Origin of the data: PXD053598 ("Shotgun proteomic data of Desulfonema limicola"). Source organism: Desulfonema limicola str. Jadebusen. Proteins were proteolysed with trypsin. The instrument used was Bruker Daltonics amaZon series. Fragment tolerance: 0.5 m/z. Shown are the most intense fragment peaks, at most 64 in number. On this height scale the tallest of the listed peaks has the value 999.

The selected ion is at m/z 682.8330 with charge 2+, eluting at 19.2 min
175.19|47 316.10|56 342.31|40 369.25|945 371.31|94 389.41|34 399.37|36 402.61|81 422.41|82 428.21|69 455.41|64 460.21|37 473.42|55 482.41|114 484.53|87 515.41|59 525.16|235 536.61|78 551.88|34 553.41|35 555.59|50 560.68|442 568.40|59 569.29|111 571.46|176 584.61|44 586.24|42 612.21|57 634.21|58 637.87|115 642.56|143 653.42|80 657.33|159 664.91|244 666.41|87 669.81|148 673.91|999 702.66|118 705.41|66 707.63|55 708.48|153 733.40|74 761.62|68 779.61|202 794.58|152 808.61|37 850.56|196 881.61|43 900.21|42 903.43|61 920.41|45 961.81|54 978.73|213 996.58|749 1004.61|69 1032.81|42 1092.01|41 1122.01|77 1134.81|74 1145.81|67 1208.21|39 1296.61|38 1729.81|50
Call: MIAAGAAAHSDHGR
Match confidence: 99%
Mods: none
Precursor mass error: +7.3 ppm
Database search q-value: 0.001
Protein match: Carbon monoxide dehydrogenase (cooS, A0A975B6N3)
Position in protein: 86-99
Observed mass: 1363.651 Da
What each peak is: 175.19 y1 | 369.25 y3 | 484.53 y4 | 515.41 b6 | 553.41 y5-H2O | 560.68 y12++ | 568.40 b7-H2O | 571.46 y5 | 657.33 b8 | 673.91 p-H2O++ | 708.48 y6 | 761.62 y7-H2O | 779.61 y7 | 794.58 b9 | 850.56 y8 | 881.61 b10 | 978.73 y10 | 996.58 b11